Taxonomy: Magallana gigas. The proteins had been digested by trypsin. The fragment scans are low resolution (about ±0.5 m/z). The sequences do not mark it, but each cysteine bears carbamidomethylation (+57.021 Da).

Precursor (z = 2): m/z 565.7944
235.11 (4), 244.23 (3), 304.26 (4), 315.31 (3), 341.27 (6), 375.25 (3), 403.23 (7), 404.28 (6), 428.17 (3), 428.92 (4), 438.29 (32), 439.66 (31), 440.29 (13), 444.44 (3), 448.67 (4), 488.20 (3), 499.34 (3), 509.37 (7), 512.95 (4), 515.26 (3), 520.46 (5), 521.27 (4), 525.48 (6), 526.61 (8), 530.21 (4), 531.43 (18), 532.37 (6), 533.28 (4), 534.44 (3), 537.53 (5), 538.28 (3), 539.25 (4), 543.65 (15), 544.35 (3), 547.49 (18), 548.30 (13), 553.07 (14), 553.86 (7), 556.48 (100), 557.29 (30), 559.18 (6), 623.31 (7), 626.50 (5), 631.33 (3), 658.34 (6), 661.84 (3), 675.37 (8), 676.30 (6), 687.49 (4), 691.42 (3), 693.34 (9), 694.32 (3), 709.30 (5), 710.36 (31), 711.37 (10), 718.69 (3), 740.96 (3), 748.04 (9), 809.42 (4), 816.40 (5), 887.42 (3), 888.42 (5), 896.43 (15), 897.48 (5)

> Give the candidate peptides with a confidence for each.
FSSVSNAPPPK (very high)

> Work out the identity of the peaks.
244.23 = y_2 | 341.27 = y_3 | 438.29 = y_4 | 509.37 = y_5 | 623.31 = y_6 | 710.36 = y_7 | 809.42 = y_8 | 896.43 = y_9 | 235.11 = b_2 | 693.34 = b_7 | 887.42 = b_9 | 403.23 = b_4-H2O | 675.37 = b_7-H2O | 556.48 = prec-H2O++ | 694.32 = b_7 isotope | 711.37 = y_7 isotope | 897.48 = y_9 isotope